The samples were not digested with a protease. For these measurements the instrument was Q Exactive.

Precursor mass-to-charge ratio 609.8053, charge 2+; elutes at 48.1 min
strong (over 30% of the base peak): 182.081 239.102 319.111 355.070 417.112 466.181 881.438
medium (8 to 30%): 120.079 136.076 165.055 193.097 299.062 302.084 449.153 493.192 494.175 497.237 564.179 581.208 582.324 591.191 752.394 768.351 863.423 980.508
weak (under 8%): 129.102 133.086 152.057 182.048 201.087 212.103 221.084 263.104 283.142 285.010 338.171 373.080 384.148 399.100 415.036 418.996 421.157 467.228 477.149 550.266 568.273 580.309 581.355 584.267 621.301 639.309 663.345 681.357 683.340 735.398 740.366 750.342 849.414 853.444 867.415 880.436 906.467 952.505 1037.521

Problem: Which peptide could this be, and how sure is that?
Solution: IPSPNATAEVGY - 99%

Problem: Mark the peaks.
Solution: 182.081 y1 +Y; 239.102 y2 +G; 338.171 y3 +V; 580.309 b6; 681.357 b7 +T; 752.394 b8 +A; 881.438 b9 +E; 980.508 b10 +V; 1037.521 b11 +G; 663.345 b7-H2O; 863.423 b9-H2O; 853.444 a9; 952.505 a10; 283.142 internal PNA; 467.228 internal PSPNA; 568.273 internal PSPNAT; 584.267 internal PNATAE; 136.076 Imm-Y

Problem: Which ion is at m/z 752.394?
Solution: The peak at m/z 752.394 belongs to b8, i.e. the first 8 residues (IPSPNATA), charge 1+.